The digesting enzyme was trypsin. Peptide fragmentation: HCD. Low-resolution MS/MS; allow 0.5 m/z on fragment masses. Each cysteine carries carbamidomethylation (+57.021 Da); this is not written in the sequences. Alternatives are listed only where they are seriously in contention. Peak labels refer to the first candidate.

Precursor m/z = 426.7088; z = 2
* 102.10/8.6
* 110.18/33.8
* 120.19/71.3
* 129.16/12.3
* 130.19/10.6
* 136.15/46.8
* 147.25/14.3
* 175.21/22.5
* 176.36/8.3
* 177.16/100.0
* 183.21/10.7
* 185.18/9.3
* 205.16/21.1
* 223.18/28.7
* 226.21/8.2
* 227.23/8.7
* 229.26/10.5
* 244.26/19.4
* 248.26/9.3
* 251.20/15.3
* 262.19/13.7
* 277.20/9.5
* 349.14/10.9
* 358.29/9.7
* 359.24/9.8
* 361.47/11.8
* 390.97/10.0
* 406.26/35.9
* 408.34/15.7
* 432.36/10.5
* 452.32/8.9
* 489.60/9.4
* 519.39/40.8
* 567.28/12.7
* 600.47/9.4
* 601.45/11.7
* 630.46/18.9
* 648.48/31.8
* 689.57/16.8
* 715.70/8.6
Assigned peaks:
- a(2), 177.16
- Imm-F, 120.19
- y(5), 519.39
- y(4), 406.26
- y(6), 648.48
- b(2), 205.16
- y(1), 147.25
- y(2), 262.19
- y(1)-18, 129.16
- y(3), 349.14
Matches:
  GFELGSDK (99%)
Elemental formula: C37H57N9O14
Calculated monoisotopic mass: 851.4025 Da
Backbone bonds with an ion: 6 of 7
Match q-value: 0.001
Protein match: Aconitate hydratase A (acn, Q9RTN7)
Position in protein: 407-414
Protein's organism: Deinococcus radiodurans
Observed mass: 851.403 Da